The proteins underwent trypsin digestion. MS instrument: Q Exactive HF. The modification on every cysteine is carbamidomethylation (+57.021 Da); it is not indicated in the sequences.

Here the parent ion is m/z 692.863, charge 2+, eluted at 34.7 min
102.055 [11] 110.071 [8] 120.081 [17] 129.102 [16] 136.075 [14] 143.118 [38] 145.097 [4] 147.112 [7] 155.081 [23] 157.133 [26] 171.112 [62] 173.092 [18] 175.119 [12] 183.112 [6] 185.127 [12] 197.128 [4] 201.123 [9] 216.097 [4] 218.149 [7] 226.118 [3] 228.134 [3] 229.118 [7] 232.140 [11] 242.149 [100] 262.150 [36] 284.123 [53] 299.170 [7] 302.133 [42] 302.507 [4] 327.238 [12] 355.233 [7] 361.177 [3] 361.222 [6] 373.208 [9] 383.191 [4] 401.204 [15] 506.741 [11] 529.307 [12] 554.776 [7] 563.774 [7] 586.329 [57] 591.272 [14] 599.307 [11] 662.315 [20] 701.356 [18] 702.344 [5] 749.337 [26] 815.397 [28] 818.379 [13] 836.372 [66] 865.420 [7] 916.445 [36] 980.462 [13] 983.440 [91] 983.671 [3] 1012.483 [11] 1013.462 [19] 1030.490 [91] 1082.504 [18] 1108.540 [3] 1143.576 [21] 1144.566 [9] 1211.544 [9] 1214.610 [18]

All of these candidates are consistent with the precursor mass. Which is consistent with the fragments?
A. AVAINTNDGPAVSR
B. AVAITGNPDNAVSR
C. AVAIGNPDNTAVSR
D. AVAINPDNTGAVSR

Answer: A

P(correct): 0.99
Interpreted peaks: 242.149 = b3, 1030.490 = y10, 171.112 = b2, 586.329 = y6, 143.118 = a2, 262.150 = y2, 916.445 = y9, 815.397 = y8, 157.133 = int AI-CO, 155.081 = int GP, 1143.576 = y11, 1013.462 = y10-NH3, 1214.610 = y12, 701.356 = y7, 185.127 = int AI, 327.238 = a4, 529.307 = y5, 175.119 = y1, 1012.483 = y10-H2O, 506.741 = y10-H2O^2, 355.233 = b4, 563.774 = y11-NH3^2, 299.170 = int AIN, 361.222 = y3, 216.097 = int NT, 228.134 = int IN, 226.118 = int GPA
Apparently also in the isolation window: ATEVFSSATEEGR, charge 2, m/z 692.32; its peaks: 173.092 = b2, 232.140 = y2, 302.133 = b3, 401.204 = b4, 591.272 = y5, 749.337 = y7, 836.372 = y8, 983.440 = y9, 1082.504 = y10, 1211.544 = y11